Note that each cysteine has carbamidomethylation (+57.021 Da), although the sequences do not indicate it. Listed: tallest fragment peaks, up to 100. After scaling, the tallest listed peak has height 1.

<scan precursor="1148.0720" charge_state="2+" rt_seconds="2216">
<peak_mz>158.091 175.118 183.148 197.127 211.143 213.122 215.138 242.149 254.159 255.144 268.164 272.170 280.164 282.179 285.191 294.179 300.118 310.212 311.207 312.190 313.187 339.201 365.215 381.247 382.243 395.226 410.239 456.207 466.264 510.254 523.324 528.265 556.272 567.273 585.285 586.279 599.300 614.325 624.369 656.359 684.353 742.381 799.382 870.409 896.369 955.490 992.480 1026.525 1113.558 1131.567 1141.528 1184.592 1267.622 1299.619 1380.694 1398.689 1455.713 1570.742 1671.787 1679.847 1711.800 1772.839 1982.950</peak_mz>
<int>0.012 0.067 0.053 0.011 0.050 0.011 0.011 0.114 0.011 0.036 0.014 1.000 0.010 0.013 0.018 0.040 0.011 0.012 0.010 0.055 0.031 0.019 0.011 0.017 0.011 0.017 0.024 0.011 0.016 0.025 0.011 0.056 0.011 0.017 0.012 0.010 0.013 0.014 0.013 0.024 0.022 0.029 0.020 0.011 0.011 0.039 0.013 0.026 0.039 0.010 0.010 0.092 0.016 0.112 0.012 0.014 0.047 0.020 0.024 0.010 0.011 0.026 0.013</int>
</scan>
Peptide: AGIAPLTTDGVN(+0.98)ASAGGVQINDPR - 99%
Modifications: deamidation on N12
Molecular formula: C96H159N29O36
Mass error: -9.1 ppm
Bond coverage: 17 of 23
Observed mass: 2294.129 Da
Order not shown by the fragments: A1-I3, G16-V18, I20-D22
Interpreted peaks: 175.118 y1+, 272.170 y2+, 614.325 y5+, 742.381 y6+, 955.490 y9+, 1026.525 y10+, 1113.558 y11+, 1184.592 y12+, 1299.619 y13+, 1398.689 y14+, 1455.713 y15+, 1570.742 y16+, 1671.787 y17+, 1772.839 y18+, 1982.950 y20+, 242.149 b3+, 313.187 b4+, 410.239 b5+, 523.324 b6+, 624.369 b7+, 158.091 y1-NH3+, 254.159 y2-H2O+, 255.144 y2-NH3+, 1380.694 y14-H2O+, 285.191 a4+, 382.243 a5+, 183.148 internal-PL-CO, 197.127 internal-LT-H2O, 211.143 internal-PL, 215.138 internal-LT, 282.179 internal-IAP, 294.179 internal-PLT-H2O, 312.190 internal-PLT, 339.201 internal-GIAP, 528.265 internal-PLTTD, 585.285 internal-PLTTDG

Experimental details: Species sampled: Flavobacterium johnsoniae UW101. The protease here was trypsin. Mass spectrometer used: Orbitrap Fusion Lumos.